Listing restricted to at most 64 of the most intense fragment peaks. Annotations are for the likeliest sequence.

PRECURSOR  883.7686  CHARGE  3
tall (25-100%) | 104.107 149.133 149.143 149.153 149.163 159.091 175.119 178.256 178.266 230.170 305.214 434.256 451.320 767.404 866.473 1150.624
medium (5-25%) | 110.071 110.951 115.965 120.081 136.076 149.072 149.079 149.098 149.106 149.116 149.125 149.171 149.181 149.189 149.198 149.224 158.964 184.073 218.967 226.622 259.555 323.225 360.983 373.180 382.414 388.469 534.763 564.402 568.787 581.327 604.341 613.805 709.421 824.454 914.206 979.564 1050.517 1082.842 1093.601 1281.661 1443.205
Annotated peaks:
y1	175.119
y5	604.341
y6	767.404
y7	866.473
y8	979.564
y9	1093.601
y10	1150.624
y11	1281.661
b3	709.421
b4	824.454
b6(2+)	534.763
y3-NH3	373.180
b6-H2O	1050.517
imm. F	120.081
imm. Y	136.076
imm. W	159.091
tag ion	305.214
Possible sequences:
1. EFK(tmtpro)DEDWNMGNIVYTLTNR: 0.99
Modifications: a TMTpro tag on K3 | Precursor error: -1.0 ppm | Share of listed intensity explained: 31% | Bonds covered: 11 of 18 | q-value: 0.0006 | Precursor neutral mass: 2648.284 Da | Residues whose order the peaks leave open: E1-K3, E5-D6, W7-N8, T15-N18

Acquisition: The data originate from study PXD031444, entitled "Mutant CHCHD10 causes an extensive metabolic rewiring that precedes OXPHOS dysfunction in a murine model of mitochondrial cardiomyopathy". Sample source (organism): Mus musculus. Sample details: material: heart. Proteins were cut into peptides with trypsin. Which instrument and fragmentation? Orbitrap Fusion Lumos and HCD.